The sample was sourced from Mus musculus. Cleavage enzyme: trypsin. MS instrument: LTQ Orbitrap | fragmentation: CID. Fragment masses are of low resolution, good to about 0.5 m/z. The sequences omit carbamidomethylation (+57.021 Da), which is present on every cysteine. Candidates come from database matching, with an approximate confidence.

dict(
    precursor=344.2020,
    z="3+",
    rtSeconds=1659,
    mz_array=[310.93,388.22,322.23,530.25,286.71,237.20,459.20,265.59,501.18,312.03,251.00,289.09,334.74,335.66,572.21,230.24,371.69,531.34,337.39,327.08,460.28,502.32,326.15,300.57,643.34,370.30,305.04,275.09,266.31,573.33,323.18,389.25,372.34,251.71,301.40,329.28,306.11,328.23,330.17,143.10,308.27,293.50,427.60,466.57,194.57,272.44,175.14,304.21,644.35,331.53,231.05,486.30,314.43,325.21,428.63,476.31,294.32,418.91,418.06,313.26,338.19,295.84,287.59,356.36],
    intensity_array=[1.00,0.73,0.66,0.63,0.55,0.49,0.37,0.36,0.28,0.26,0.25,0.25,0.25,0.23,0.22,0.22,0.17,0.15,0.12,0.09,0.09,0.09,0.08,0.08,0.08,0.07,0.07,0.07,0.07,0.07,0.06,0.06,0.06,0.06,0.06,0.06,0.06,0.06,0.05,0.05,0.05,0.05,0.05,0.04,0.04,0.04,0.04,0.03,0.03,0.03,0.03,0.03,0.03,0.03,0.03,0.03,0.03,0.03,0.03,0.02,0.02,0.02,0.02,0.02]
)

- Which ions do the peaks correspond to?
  {"y1 +R": 175.14, "y2 +N": 289.09, "y3 +V": 388.22, "y4 +A": 459.20, "y4++": 230.24, "y5 +A": 530.25, "y5++": 265.59, "b2 +HH": 275.09, "b4 +LL": 501.18, "b4++": 251.00, "b5 +A": 572.21, "b5++": 286.71, "b7++ +AV": 371.69, "y6++ or b6++": 322.23, "y6 or b6": 643.34, "y3 isotope": 389.25, "y4 isotope": 460.28, "b4 isotope": 502.32, "y5 isotope": 531.34, "b5 isotope": 573.33}

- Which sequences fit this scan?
  HHLLAAVNR [99%]